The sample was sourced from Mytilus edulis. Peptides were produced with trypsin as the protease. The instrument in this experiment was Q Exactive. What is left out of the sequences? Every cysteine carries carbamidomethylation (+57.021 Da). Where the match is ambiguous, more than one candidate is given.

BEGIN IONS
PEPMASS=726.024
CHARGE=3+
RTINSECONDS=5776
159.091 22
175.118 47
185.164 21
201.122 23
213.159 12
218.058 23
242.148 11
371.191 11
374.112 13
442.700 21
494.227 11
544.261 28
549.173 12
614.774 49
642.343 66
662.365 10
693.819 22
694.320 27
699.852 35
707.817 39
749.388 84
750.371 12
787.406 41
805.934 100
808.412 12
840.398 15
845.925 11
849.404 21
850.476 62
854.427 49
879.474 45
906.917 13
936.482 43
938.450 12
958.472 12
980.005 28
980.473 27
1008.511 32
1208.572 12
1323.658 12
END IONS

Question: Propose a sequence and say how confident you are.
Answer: CGSNFIVDNYRPPVPLGDR
Probability correct: 0.99
Other candidates: none

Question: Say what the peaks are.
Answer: y1 (175.118) | internal-IV-CO (185.164) | internal-IV (213.159) | b2 (218.058) | b5-NH3 (549.173) | y11^2 (642.343) | y12^2 (699.852) | y13^2 (749.388) | y14^2 (805.934) | y8 (850.476) | y15^2 (879.474) | y16^2 (936.482) | y17^2 (980.005) | y18^2 (1008.511)

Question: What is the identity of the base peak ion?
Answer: m/z 805.934 is y14^2: the last 14 residues (IVDNYRPPVPLGDR), charge 2+.

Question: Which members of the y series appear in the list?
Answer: y1, y8, y11, y12, y13, y14, y15, y16, y17 and y18.

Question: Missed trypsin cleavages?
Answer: Missed cleavages: none.

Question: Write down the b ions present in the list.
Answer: b2.